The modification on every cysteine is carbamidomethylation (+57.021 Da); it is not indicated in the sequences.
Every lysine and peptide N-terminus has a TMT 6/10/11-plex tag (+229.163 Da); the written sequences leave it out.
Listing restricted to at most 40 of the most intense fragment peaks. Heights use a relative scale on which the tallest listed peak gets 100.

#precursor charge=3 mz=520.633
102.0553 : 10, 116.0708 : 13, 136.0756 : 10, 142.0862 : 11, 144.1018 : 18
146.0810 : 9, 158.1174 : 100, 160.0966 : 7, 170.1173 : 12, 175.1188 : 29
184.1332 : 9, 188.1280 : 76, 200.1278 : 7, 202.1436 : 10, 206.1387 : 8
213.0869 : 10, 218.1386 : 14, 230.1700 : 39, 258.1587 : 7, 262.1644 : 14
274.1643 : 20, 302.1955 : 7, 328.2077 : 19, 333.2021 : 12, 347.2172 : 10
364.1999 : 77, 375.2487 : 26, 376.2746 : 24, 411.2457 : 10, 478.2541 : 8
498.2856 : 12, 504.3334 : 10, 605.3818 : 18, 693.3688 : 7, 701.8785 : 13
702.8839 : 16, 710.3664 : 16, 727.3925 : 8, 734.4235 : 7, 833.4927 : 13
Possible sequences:
#1 ERPDVETQK: 0.99
Modifications: only the fixed ones; Molecular formula: C61[13C]8H116N16[15N]2O22; Calculated monoisotopic mass: 1558.8721 Da; Share of listed intensity explained: 33%; Cleavages seen: 6 of 8; Species: Mus musculus; Precursor neutral mass: 1558.877 Da; Order not shown by the fragments: E1-R2, P3-D4
Identified fragments:
376.2746 → y1
504.3334 → y2
605.3818 → y3
734.4235 → y4
833.4927 → y5
258.1587 → b2^2+
727.3925 → b4
364.1999 → b4^2+
478.2541 → b6^2+
498.2856 → b2-NH3
710.3664 → b4-NH3
102.0553 → imm. E
230.1700 → tag ion

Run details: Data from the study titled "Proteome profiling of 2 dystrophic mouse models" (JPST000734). Sample organism: Mus musculus. Sample conditions: strain: C57BL/6 background; material: tibialis anterior muscle; health: mixed: healthy and Duchenne muscular dystrophy models; multiplexed genotypes: wild type, mdx, mdx52 (3 mice each); fraction: IEF fraction 57. Protease: trypsin. Instrument = Q Exactive; fragmentation = HCD.